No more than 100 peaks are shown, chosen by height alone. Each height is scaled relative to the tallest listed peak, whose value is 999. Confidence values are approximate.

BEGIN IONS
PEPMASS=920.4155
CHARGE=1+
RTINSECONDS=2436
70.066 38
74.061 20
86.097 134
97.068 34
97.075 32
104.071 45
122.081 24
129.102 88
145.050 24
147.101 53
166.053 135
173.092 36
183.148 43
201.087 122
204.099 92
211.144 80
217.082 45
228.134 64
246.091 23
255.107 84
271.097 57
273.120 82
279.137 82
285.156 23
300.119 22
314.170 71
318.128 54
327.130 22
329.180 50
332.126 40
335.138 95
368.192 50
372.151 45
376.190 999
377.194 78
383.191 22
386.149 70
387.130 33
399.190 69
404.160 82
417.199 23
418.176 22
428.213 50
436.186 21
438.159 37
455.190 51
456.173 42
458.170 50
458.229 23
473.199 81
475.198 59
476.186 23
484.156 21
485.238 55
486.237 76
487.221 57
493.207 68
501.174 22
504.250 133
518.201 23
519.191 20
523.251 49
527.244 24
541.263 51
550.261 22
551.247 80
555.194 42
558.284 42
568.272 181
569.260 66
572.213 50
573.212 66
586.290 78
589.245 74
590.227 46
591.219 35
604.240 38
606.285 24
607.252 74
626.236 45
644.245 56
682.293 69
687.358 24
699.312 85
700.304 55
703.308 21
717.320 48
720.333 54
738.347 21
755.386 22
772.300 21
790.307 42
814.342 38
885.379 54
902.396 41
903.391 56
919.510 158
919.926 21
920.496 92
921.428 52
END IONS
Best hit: AEINGTMNA
Conf.: 0.99
Calculated monoisotopic mass: 919.4069 Da
Precursor error: +1.4 ppm
Explained intensity: 33%
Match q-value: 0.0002
Identified fragments: y2 204.10; y3 335.14; y4 436.19; y5 493.21; y6 607.25; y7 720.33; b2 201.09; b3 314.17; b4 428.21; b5 485.24; b6 586.29; b7 717.32; y4-H2O 418.18; y5-H2O 475.20; y5-NH3 476.19; y6-H2O 589.25; y6-NH3 590.23; y7-NH3 703.31; b6-H2O 568.27; b6-NH3 569.26; b7-H2O 699.31; b7-NH3 700.30; b8-NH3 814.34; a2 173.09; a6 558.28; precursor-H2O 902.40; precursor-NH3 903.39; int. NGT-H2O 255.11; int. NGT 273.12; int. ING 285.16; int. NGTM 404.16; imm(T) 74.06; imm(L/I) 86.10
Another precursor seems to contribute: SETVQPIM(+15.99)/1 at m/z 920.44, with y1 166.05; b2 217.08; y2 279.14; b3 318.13; y3 376.19; b4 417.20; y4 504.25

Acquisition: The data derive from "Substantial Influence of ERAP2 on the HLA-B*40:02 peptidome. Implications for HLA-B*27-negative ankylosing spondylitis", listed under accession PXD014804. Biological source: Homo sapiens. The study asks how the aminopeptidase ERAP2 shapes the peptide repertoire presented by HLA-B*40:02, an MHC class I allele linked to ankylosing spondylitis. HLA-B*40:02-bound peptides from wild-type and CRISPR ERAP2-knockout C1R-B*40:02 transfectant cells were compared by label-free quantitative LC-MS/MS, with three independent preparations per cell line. Conditions of this sample: strain: HMy2.C1R transfected with HLA-B*40:02; material: B lymphoblastoid cells; extract: HLA class I-bound peptides (W6/32 immunoaffinity, acid elution). The peptides were analyzed without enzymatic digestion. Recorded with HCD fragmentation (instrument: Q Exactive).